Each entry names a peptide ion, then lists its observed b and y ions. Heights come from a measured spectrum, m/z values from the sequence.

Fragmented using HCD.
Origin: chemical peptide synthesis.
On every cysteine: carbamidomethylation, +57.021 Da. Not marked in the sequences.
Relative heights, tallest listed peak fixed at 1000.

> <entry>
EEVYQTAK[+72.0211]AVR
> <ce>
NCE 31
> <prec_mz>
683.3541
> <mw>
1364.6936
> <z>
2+
1. moz 175.119 height 460 annotation y(1)
2. moz 259.092 height 1000 annotation b(2)
3. moz 274.187 height 115 annotation y(2)
4. moz 308.692 height 11 annotation y(5)(2+)
5. moz 345.224 height 264 annotation y(3)
6. moz 358.161 height 332 annotation b(3)
7. moz 504.777 height 53 annotation y(8)(2+)
8. moz 511.245 height 6 annotation b(8)(2+)
9. moz 521.224 height 54 annotation b(4)
10. moz 545.341 height 186 annotation y(4)
11. moz 616.378 height 431 annotation y(5)
12. moz 717.425 height 702 annotation y(6)
13. moz 821.368 height 16 annotation b(7)
14. moz 845.484 height 703 annotation y(7)
15. moz 1008.547 height 769 annotation y(8)
16. moz 1021.484 height 5 annotation b(8)
17. moz 1092.521 height 6 annotation b(9)
18. moz 1107.616 height 154 annotation y(9)

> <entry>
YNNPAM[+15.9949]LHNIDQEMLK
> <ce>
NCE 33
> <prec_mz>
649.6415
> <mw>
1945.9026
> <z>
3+
1. moz 147.113 height 711 annotation y(1)
2. moz 260.197 height 313 annotation y(2)
3. moz 278.114 height 1000 annotation b(2)
4. moz 391.237 height 175 annotation y(3)
5. moz 392.156 height 138 annotation b(3)
6. moz 520.280 height 96 annotation y(4)
7. moz 564.279 height 170 annotation y(9)(2+)
8. moz 620.821 height 56 annotation y(10)(2+)
9. moz 648.339 height 232 annotation y(5)
10. moz 694.339 height 188 annotation y(11)(2+)
11. moz 729.858 height 245 annotation y(12)(2+)
12. moz 763.365 height 344 annotation y(6)
13. moz 778.384 height 859 annotation y(13)(2+)
14. moz 835.405 height 191 annotation y(14)(2+)
15. moz 876.450 height 226 annotation y(7)
16. moz 892.427 height 83 annotation y(15)(2+)
17. moz 990.492 height 464 annotation y(8)
18. moz 1127.551 height 498 annotation y(9)
19. moz 1240.635 height 179 annotation y(10)
20. moz 1387.671 height 61 annotation y(11)

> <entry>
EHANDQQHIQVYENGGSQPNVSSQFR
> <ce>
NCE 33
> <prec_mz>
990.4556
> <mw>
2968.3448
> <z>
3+
1. moz 175.119 height 186 annotation y(1)
2. moz 267.109 height 310 annotation b(2)
3. moz 322.187 height 57 annotation y(2)
4. moz 338.146 height 99 annotation b(3)
5. moz 450.246 height 48 annotation y(3)
6. moz 480.700 height 184 annotation b(8)(2+)
7. moz 537.242 height 54 annotation b(9)(2+)
8. moz 537.278 height 65 annotation y(4)
9. moz 601.271 height 261 annotation b(10)(2+)
10. moz 624.310 height 288 annotation y(5)
11. moz 650.805 height 134 annotation b(11)(2+)
12. moz 695.274 height 46 annotation b(6)
13. moz 723.378 height 66 annotation y(6)
14. moz 823.333 height 66 annotation b(7)
15. moz 837.421 height 71 annotation y(7)
16. moz 934.474 height 1000 annotation y(8)
17. moz 960.392 height 82 annotation b(8)
18. moz 1062.533 height 90 annotation y(9)
19. moz 1073.476 height 82 annotation b(9)
20. moz 1149.565 height 101 annotation y(10)
21. moz 1206.586 height 135 annotation y(11)
22. moz 1263.608 height 191 annotation y(12)
23. moz 1300.603 height 104 annotation b(11)
24. moz 1377.651 height 173 annotation y(13)
25. moz 1506.693 height 80 annotation y(14)
26. moz 1669.756 height 105 annotation y(15)

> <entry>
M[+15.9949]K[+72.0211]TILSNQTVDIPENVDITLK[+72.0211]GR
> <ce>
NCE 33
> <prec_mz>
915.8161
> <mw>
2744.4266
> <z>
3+
1. moz 175.119 height 109 annotation y(1)
2. moz 232.140 height 149 annotation y(2)
3. moz 338.191 height 20 annotation b(5)(2+)
4. moz 348.159 height 230 annotation b(2)
5. moz 432.257 height 98 annotation y(3)
6. moz 438.728 height 31 annotation b(7)(2+)
7. moz 449.206 height 79 annotation b(3)
8. moz 502.758 height 71 annotation b(8)(2+)
9. moz 545.341 height 52 annotation y(4)
10. moz 553.282 height 80 annotation b(9)(2+)
11. moz 562.291 height 135 annotation b(4)
12. moz 646.388 height 193 annotation y(5)
13. moz 657.357 height 139 annotation y(11)(2+)
14. moz 675.375 height 182 annotation b(5)
15. moz 759.472 height 216 annotation y(6)
16. moz 762.407 height 63 annotation b(6)
17. moz 874.499 height 297 annotation y(7)
18. moz 973.568 height 45 annotation y(8)
19. moz 1004.508 height 42 annotation b(8)
20. moz 1087.611 height 110 annotation y(9)
21. moz 1216.653 height 69 annotation y(10)
22. moz 1313.706 height 1000 annotation y(11)
23. moz 1319.651 height 71 annotation b(11)
24. moz 1426.790 height 42 annotation y(12)
25. moz 1541.817 height 55 annotation y(13)

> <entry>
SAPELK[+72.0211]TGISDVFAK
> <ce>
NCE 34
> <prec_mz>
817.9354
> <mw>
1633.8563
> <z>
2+
1. moz 147.113 height 157 annotation y(1)
2. moz 159.076 height 44 annotation b(2)
3. moz 218.150 height 208 annotation y(2)
4. moz 256.129 height 40 annotation b(3)
5. moz 365.218 height 331 annotation y(3)
6. moz 385.172 height 100 annotation b(4)
7. moz 400.213 height 7 annotation b(7)(2+)
8. moz 464.287 height 231 annotation y(4)
9. moz 498.256 height 78 annotation b(5)
10. moz 569.311 height 20 annotation y(10)(2+)
11. moz 579.314 height 72 annotation y(5)
12. moz 625.853 height 45 annotation y(11)(2+)
13. moz 666.346 height 257 annotation y(6)
14. moz 698.372 height 84 annotation b(6)
15. moz 738.901 height 518 annotation y(13)(2+)
16. moz 774.419 height 13 annotation y(14)(2+)
17. moz 779.430 height 84 annotation y(7)
18. moz 799.420 height 13 annotation b(7)
19. moz 836.451 height 534 annotation y(8)
20. moz 937.499 height 1000 annotation y(9)
21. moz 1137.615 height 548 annotation y(10)
22. moz 1250.699 height 392 annotation y(11)
23. moz 1379.742 height 144 annotation y(12)
24. moz 1476.794 height 85 annotation y(13)

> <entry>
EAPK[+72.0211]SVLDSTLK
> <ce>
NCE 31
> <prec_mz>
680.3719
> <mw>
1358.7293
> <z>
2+
1. moz 147.113 height 331 annotation y(1)
2. moz 201.087 height 78 annotation b(2)
3. moz 260.197 height 31 annotation y(2)
4. moz 361.245 height 49 annotation y(3)
5. moz 448.277 height 78 annotation y(4)
6. moz 498.256 height 77 annotation b(4)
7. moz 531.806 height 10 annotation y(9)(2+)
8. moz 563.304 height 77 annotation y(5)
9. moz 580.332 height 1000 annotation y(10)(2+)
10. moz 585.288 height 20 annotation b(5)
11. moz 615.851 height 24 annotation y(11)(2+)
12. moz 676.388 height 133 annotation y(6)
13. moz 684.356 height 4 annotation b(6)
14. moz 775.456 height 103 annotation y(7)
15. moz 862.488 height 355 annotation y(8)
16. moz 999.499 height 19 annotation b(9)
17. moz 1062.604 height 81 annotation y(9)
18. moz 1159.657 height 117 annotation y(10)
19. moz 1213.631 height 6 annotation b(11)

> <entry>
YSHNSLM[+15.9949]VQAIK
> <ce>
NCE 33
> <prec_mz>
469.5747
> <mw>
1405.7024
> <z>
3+
1. moz 147.113 height 1000 annotation y(1)
2. moz 260.197 height 302 annotation y(2)
3. moz 331.234 height 132 annotation y(3)
4. moz 351.664 height 122 annotation b(6)(2+)
5. moz 459.293 height 215 annotation y(4)
6. moz 558.361 height 340 annotation y(5)
7. moz 589.237 height 230 annotation b(5)
8. moz 705.396 height 164 annotation y(6)

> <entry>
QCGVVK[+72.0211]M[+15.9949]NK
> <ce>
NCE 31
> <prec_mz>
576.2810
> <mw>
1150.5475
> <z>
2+
1. moz 147.113 height 191 annotation y(1)
2. moz 261.156 height 274 annotation y(2)
3. moz 289.096 height 6 annotation b(2)
4. moz 304.657 height 4 annotation y(4)(2+)
5. moz 346.118 height 284 annotation b(3)
6. moz 354.191 height 149 annotation y(5)(2+)
7. moz 403.726 height 41 annotation y(6)(2+)
8. moz 408.191 height 444 annotation y(3)
9. moz 432.236 height 5 annotation y(7)(2+)
10. moz 608.307 height 884 annotation y(4)
11. moz 707.376 height 1000 annotation y(5)
12. moz 806.444 height 118 annotation y(6)
13. moz 863.466 height 620 annotation y(7)
14. moz 1023.496 height 2 annotation y(8)

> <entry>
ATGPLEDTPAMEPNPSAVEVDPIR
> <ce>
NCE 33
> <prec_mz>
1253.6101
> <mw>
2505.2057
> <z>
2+
1. moz 173.092 height 29 annotation b(2)
2. moz 175.119 height 137 annotation y(1)
3. moz 327.166 height 30 annotation b(4)
4. moz 385.256 height 1000 annotation y(3)
5. moz 500.283 height 48 annotation y(4)
6. moz 569.293 height 56 annotation b(6)
7. moz 599.351 height 78 annotation y(5)
8. moz 684.320 height 32 annotation b(7)
9. moz 728.394 height 74 annotation y(6)
10. moz 827.462 height 60 annotation y(7)
11. moz 898.499 height 34 annotation y(8)
12. moz 1082.584 height 214 annotation y(10)
13. moz 1293.680 height 684 annotation y(12)
14. moz 1422.722 height 223 annotation y(13)
15. moz 1553.763 height 83 annotation y(14)
16. moz 1624.800 height 49 annotation y(15)
17. moz 1721.853 height 452 annotation y(16)
18. moz 1822.900 height 79 annotation y(17)
19. moz 1937.927 height 39 annotation y(18)